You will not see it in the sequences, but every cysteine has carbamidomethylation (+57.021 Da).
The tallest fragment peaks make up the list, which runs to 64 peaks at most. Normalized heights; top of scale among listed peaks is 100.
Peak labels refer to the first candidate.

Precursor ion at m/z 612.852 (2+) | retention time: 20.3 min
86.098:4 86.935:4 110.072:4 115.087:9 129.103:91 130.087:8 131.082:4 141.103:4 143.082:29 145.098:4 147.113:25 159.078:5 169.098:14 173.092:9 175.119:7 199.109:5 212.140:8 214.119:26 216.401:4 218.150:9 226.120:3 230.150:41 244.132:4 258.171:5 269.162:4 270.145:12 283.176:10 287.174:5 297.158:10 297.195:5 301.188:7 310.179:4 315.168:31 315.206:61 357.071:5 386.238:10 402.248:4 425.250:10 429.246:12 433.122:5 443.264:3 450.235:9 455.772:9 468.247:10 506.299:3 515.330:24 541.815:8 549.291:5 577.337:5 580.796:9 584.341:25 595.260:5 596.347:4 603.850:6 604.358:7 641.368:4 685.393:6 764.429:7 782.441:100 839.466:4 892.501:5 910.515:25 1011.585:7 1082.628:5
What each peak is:
- 147.11: y1 +K
- 218.15: y2 +A
- 315.21: y3 +P
- 386.24: y4 +A
- 584.34: y6 +PT
- 685.39: y7 +T
- 782.44: y8 +P
- 455.77: y9++ +K
- 1011.59: y10 +T
- 506.30: y10++
- 1082.63: y11 +A
- 541.82: y11++
- 577.34: y12++ +A
- 143.08: b2 +AA
- 214.12: b3 +A
- 315.17: b4 +T
- 443.26: b5 +K
- 641.37: b7 +PT
- 839.47: b9 +PT
- 910.52: b10 +A
- 129.10: y1-H2O
- 130.09: y1-NH3
- 297.20: y3-H2O
- 764.43: y8-H2O
- 297.16: b4-H2O
- 425.25: b5-H2O
- 892.50: b10-H2O
- 115.09: a2
- 287.17: a4
- 603.85: precursor-H2O++
- 141.10: internal AP-CO
- 145.10: internal AT-CO
- 169.10: internal AP
- 173.09: internal AT
- 199.11: internal PT
- 212.14: internal TK-H2O
- 226.12: internal AAT-H2O
- 230.15: internal TK
- 244.13: internal AAT
- 270.15: internal PTA
- 283.18: internal ATK-H2O
- 301.19: internal ATK
- 468.25: internal PTPTA
Ranking: {"AAATKPTPTAPAK": "confident, 99%"}
Modifications: none | Intensity explained: 84% | Bonds covered: 11 of 12 | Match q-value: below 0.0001 | Protein match: Uncharacterized protein (Esi_0283_0013, D8LK88) | Location: 617-629 | Measured neutral mass: 1223.689 Da

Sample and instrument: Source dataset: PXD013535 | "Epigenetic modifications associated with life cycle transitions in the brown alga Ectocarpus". Organism(s): Ectocarpus siliculosus. Experimental condition: strain: Ec32; material: histones from isolated nuclei; extract: acid-extracted histones, SDS-PAGE gel band, protease digest. For digestion, trypsin was used. Mass spectrometer: Q Exactive HF-X. Fragmentation method: HCD.